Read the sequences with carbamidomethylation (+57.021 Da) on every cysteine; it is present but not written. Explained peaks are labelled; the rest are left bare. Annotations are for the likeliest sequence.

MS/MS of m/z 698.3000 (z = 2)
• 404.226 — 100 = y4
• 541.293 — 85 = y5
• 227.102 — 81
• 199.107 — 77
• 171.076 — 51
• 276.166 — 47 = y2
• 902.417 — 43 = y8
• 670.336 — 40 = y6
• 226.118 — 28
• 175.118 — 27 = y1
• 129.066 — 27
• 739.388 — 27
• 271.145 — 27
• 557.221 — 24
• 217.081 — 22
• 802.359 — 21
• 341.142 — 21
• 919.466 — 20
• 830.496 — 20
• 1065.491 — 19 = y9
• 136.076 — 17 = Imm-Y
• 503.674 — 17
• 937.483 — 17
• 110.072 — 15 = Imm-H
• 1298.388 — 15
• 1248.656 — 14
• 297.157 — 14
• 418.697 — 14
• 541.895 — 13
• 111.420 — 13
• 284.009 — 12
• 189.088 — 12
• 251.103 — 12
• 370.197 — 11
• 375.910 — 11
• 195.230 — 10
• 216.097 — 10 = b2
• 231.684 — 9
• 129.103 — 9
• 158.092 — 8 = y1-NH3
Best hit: NTDYTMEHGATR
Conf.: 99%
PTMs: none; Error: -2.2 ppm; Source protein: Splicing factor YJU2 (YJU2, Q9BW85); Protein positions: 95-106; Protein's organism: Homo sapiens; Neutral mass: 1394.585 Da; Residues the ladder does not order: N1-T2, T5-M6, G9-A10

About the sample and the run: Sample: Homo sapiens. MS2 fragmentation method: HCD.